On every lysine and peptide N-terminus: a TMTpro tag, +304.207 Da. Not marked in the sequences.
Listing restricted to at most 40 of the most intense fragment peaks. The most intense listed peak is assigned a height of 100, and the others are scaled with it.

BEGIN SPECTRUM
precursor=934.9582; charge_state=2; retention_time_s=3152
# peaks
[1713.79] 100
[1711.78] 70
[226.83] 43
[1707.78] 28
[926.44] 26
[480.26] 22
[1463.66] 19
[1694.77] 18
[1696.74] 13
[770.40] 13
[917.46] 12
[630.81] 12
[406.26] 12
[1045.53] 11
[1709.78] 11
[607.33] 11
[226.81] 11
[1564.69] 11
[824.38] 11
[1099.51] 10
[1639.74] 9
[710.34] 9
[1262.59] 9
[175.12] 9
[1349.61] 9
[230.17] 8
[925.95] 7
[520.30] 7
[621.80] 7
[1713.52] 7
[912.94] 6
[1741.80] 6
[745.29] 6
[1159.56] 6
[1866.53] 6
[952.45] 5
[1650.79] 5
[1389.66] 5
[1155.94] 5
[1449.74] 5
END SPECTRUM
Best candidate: TNSYFQNTEYAAR [almost certain, 99%]
Elemental formula: C76[13C]7H122N20[15N]2O27
Calculated monoisotopic mass: 1867.9025 Da
Error: -0.4 ppm
Explained intensity: 35%
Observed mass: 1867.902 Da
Order not fixed by the main ion series: T8-E9, Y10-A12
Matched peaks:
y(1): 175.12
b(1): 406.26
y(4): 480.26
b(2): 520.30
b(3): 607.33
y(6): 710.34
b(4): 770.40
y(7): 824.38
b(5): 917.46
p-H2O^2: 925.95
p-NH3^2: 926.44
y(8): 952.45
b(6): 1045.53
y(9): 1099.51
b(7): 1159.56
y(10): 1262.59
y(11): 1349.61
b(9): 1389.66
y(12): 1463.66

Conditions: For digestion, trypsin was used. The mass spectrometer was Orbitrap Fusion Lumos.